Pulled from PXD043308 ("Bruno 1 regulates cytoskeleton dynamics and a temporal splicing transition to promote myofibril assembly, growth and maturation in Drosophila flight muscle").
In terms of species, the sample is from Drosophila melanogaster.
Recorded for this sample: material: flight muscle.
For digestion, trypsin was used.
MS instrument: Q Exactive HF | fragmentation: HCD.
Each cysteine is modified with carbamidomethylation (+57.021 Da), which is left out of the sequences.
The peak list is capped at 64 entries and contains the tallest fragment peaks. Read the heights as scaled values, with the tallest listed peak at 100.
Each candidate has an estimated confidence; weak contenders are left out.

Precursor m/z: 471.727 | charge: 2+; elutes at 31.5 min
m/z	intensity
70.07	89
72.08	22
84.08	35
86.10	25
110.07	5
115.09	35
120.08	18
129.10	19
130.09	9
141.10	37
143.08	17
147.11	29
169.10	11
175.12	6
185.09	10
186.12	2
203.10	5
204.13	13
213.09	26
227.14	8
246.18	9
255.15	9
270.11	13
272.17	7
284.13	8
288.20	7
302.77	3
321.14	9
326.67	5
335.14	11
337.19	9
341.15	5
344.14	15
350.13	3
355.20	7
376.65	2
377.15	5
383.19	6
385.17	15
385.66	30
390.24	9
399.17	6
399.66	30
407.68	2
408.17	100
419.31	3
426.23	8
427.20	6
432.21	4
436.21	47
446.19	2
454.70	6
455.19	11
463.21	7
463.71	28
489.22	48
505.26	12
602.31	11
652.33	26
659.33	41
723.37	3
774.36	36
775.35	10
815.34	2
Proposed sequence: APDGLGCPR - 99%
Matched intensity: 39% | Cleavages seen: 8 of 8 | Species: Drosophila melanogaster | Measured neutral mass: 941.439 Da | Residues the ladder does not order: none
Ions assigned: y(1) (175.12), y(2) (272.17), y(3) (432.21), y(4) (489.22), y(5) (602.31), y(6) (659.33), y(7) (774.36), y(8)++ (436.21), b(2) (169.10), b(3) (284.13), b(4) (341.15), y(2)-NH3 (255.15), y(8)-H2O++ (427.20), a(2) (141.10), prec-NH3++ (463.21), internal-PDG (270.11), internal-PDGL (383.19), imm(P) (70.07), imm(L/I) (86.10)